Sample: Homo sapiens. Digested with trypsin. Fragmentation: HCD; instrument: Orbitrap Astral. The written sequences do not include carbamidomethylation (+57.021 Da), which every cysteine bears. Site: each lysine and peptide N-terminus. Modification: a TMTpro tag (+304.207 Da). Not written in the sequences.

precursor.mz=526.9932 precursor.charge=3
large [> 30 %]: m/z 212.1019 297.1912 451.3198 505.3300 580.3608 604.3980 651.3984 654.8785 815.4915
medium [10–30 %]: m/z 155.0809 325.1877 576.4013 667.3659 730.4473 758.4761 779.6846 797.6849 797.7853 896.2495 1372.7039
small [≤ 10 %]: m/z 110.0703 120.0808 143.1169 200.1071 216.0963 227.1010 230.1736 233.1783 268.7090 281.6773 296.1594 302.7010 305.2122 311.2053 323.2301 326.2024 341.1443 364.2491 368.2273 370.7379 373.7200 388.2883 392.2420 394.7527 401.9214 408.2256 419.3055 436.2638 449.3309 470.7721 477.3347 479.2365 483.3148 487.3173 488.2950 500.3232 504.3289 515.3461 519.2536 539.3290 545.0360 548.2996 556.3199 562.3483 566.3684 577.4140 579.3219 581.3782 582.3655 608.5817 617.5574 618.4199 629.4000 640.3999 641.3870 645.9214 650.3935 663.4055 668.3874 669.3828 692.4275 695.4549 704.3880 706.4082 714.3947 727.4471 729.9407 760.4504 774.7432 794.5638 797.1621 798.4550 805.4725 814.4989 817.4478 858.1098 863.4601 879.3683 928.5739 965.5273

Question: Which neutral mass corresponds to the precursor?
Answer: That works out to 1577.958 Da: (m/z − 1.00728) × 3.

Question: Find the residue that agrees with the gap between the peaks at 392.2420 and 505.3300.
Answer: It works out to 113.0880, which fits leucine or isoleucine (L/I) (residue mass 113.0841).

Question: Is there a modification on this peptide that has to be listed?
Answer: None to report.

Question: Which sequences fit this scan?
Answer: SLVPGGIAEK
Conf.: 99%

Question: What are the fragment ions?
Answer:
ion	m/z
internal PG	155.0809
internal PGG	212.1019
y2-H2O 2+	281.6773
intact tag	305.2122
internal PGGI	325.1877
y3 2+	326.2024
a1	364.2491
b1	392.2420
y1	451.3198
a2	477.3347
b2-H2O	487.3173
y7 2+	488.2950
b2	505.3300
y2-H2O	562.3483
a3	576.4013
y2	580.3608
b3	604.3980
y3	651.3984
b5	758.4761
b6	815.4915
b7	928.5739

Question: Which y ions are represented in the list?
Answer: y1, y2, y3 and y7.

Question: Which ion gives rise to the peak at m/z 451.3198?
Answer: The signal at m/z 451.3198 is annotated y1: the last residue (K), charge 1+.

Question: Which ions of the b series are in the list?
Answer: b1, b2, b3, b5, b6 and b7.